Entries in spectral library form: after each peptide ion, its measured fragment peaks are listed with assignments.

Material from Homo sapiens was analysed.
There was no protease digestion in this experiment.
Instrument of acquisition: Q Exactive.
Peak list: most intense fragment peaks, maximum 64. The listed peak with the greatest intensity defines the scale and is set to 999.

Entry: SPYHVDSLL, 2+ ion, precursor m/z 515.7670
120.0769 = 480
129.1025 = 171
132.1021 = 518 (y1)
133.0859 = 79
136.0759 = 694 (imm Y)
165.0547 = 162
166.0862 = 230
173.1284 = 127
182.0814 = 294
183.1492 = 127
185.0924 = 110 (b2)
211.1439 = 82
212.1031 = 107
235.1178 = 98
245.1858 = 69 (y2)
253.1181 = 100
263.1387 = 239
299.1379 = 103
301.1294 = 72 (YH internal)
331.0983 = 207
350.1644 = 94
352.1611 = 73 (HVD internal)
384.1918 = 141
393.6743 = 92 (b7^2+)
398.1808 = 93 (PYH internal)
436.2220 = 148
457.2164 = 142 (a4)
469.2188 = 145
485.2145 = 156 (b4)
584.2833 = 323 (b5)
602.2588 = 73
603.2887 = 101
604.2945 = 175
612.2737 = 94
640.2375 = 96
668.3523 = 72
681.3001 = 166 (b6-H2O)
686.3651 = 131
688.3613 = 116
689.3802 = 162
691.2856 = 84
699.3109 = 385 (b6)
708.3988 = 81
716.3663 = 133
717.3751 = 417
731.3502 = 127
750.3110 = 92
758.3479 = 214 (a7)
767.3733 = 118
768.3278 = 877 (b7-H2O)
771.4488 = 110
785.3992 = 103
786.3413 = 999 (b7)
798.4412 = 93
799.4536 = 263
819.4634 = 72
821.4451 = 72
830.4565 = 85
853.4176 = 249
867.2941 = 69
871.4272 = 151 (a8)
881.4138 = 565 (b8-H2O)
899.4317 = 319 (b8)
917.4883 = 142
Posterior probability: 99%

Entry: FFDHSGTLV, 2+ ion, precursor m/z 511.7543
120.0754 = 333
129.1020 = 28
136.0756 = 73
165.0546 = 25
182.0808 = 45
187.1440 = 22
225.0981 = 51 (HS internal)
231.1705 = 136 (y2)
253.0932 = 52 (DH internal)
267.1492 = 103 (a2)
340.1242 = 28 (DHS internal)
365.1546 = 45
374.1592 = 19
380.1784 = 19
400.1620 = 32 (FDH internal)
438.7477 = 19
478.2372 = 30
480.1826 = 75
487.1935 = 30 (FDHS internal)
496.2523 = 24
498.1960 = 40
519.2347 = 104 (a4)
547.2280 = 130 (b4)
580.3080 = 60
588.2549 = 19
593.2678 = 54
606.2699 = 20 (a5)
609.2364 = 19
611.2761 = 44
613.3331 = 22 (y6)
616.2532 = 26 (b5-H2O)
617.2681 = 25
627.2515 = 139
634.2648 = 137 (b5)
645.2643 = 114
673.2656 = 60 (b6-H2O)
691.2820 = 129 (b6)
693.3903 = 52
710.3534 = 24 (y7-H2O)
712.3352 = 24
728.3580 = 50 (y7)
730.3328 = 35
740.3331 = 101
746.3247 = 60
747.3146 = 39
748.3040 = 145
756.3105 = 106
758.3448 = 123
764.3344 = 291 (a7)
774.3206 = 999 (b7-H2O)
791.3478 = 21
792.3303 = 806 (b7)
833.3966 = 44
841.3988 = 21
842.3868 = 68
857.4058 = 20 (y8-H2O)
859.4104 = 181
861.3876 = 49
869.3942 = 46
875.4242 = 65 (y8)
876.4410 = 22
877.4180 = 230 (a8)
887.4025 = 319 (b8-H2O)
905.4135 = 256 (b8)
Posterior probability: 99%

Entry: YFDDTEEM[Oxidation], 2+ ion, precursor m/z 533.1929
120.0796 = 355 (imm F)
129.1025 = 59
136.0758 = 926 (imm Y)
149.0265 = 85
166.0533 = 999 (y1)
166.0840 = 51
182.0813 = 64
195.0762 = 70
199.0714 = 54 (DT-H2O internal)
199.1079 = 34
207.1129 = 66
213.0872 = 389
217.0815 = 49 (DT internal)
225.0437 = 37
231.0968 = 102 (y2-CH4SO)
239.0950 = 83
259.0733 = 132
263.1022 = 63 (FD internal)
265.1205 = 134
277.0851 = 487 (y2-H2O)
283.1438 = 742 (a2)
295.0957 = 141 (y2)
311.1385 = 149 (b2)
314.0980 = 141 (DDT-H2O internal)
324.1188 = 63
328.1152 = 58
332.1088 = 121 (DDT internal)
342.1280 = 64
360.1388 = 76 (y3-CH4SO)
367.1654 = 40
376.1494 = 35
378.1292 = 115 (FDD internal)
388.1153 = 172
406.1262 = 80 (y3-H2O)
426.1655 = 99 (b3)
443.1404 = 137
453.1426 = 52
461.1566 = 105
471.1523 = 43
472.3228 = 45
479.1788 = 44 (FDDT internal)
483.7524 = 40
541.1904 = 109 (b4)
555.3131 = 42
572.1849 = 74
590.1994 = 77
608.2182 = 41
609.3848 = 116
624.2252 = 46 (b5-H2O)
642.2413 = 85 (b5)
673.2366 = 49
691.2372 = 94 (y6-CH4SO)
700.4017 = 54
702.3898 = 51
753.2709 = 54 (b6-H2O)
799.4741 = 48
801.4494 = 181
823.3291 = 55
838.3104 = 35 (y7-CH4SO)
848.2729 = 38
867.4580 = 57
900.5171 = 51
964.5254 = 105
971.3646 = 35
Posterior probability: 99%